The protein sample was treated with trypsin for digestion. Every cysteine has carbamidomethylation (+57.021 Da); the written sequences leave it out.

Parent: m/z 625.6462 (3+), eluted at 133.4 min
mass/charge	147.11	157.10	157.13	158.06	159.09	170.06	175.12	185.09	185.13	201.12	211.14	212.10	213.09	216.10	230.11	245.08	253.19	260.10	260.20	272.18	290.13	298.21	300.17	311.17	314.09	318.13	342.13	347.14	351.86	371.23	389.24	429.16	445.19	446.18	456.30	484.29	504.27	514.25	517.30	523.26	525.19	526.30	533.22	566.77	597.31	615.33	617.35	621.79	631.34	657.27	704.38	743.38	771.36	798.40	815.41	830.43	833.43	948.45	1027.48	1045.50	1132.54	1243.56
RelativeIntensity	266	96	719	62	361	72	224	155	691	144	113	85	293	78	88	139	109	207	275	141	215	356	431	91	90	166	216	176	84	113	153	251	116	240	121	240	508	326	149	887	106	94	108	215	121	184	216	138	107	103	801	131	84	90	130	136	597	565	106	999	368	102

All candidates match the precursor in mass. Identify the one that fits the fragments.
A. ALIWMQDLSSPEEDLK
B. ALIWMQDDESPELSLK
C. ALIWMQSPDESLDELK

C; ALIWMQSPDESLDELK. How many b and y ions match? 9 for A, 8 for B and 17 for C.

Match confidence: 0.99
Matched peaks: 1045.50 -> y9, 523.26 -> y9++, 704.38 -> y6, 157.13 -> a2, 185.13 -> b2, 833.43 -> y7, 948.45 -> y8, 504.27 -> y4, 300.17 -> y5-H2O++, 1132.54 -> y10, 159.09 -> W immonium, 298.21 -> b3, 514.25 -> y9-H2O++, 213.09 -> internal PD, 260.20 -> y2, 147.11 -> y1, 429.16 -> internal SPDE, 484.29 -> b4, 446.18 -> internal WMQ, 617.35 -> y5, 342.13 -> internal PDE, 290.13 -> internal WM-CO, 566.77 -> y10++, 260.10 -> internal MQ, 615.33 -> b5, 347.14 -> internal MQS, 318.13 -> internal WM, 185.09 -> internal SP, 389.24 -> y3, 201.12 -> internal SL, 245.08 -> internal DE, 621.79 -> y11-H2O++, 830.43 -> b7, 815.41 -> y7-H2O, 456.30 -> a4, 445.19 -> internal DESL, 371.23 -> y3-H2O, 533.22 -> internal WMQS, 1027.48 -> y9-H2O, 657.27 -> internal PDESLD, 1243.56 -> y11-NH3, 157.10 -> internal SP-CO